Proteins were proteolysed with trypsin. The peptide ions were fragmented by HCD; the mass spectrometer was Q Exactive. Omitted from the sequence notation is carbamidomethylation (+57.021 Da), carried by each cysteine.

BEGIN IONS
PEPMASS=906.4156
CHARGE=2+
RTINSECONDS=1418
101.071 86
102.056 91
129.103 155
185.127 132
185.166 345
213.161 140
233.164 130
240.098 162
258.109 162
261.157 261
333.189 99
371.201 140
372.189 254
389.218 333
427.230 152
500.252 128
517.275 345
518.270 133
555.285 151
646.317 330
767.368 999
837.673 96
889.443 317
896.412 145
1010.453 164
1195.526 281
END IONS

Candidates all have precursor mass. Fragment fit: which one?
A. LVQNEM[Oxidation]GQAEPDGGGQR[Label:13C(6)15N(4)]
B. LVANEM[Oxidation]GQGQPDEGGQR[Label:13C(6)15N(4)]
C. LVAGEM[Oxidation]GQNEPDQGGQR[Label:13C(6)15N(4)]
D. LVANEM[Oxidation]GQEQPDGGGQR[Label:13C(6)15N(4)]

Select C (LVAGEM[Oxidation]GQNEPDQGGQR[Label:13C(6)15N(4)]).

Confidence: firm
What each peak is: 767.368 is y7 | 185.166 is a2 | 1195.526 is y11 | 1010.453 is y9 | 258.109 is internal-AGE | 240.098 is internal-AGE-H2O | 427.230 is y4 | 555.285 is y5 | 896.412 is y8 | 213.161 is b2 | 185.127 is y1 | 102.056 is immonium E | 101.071 is immonium Q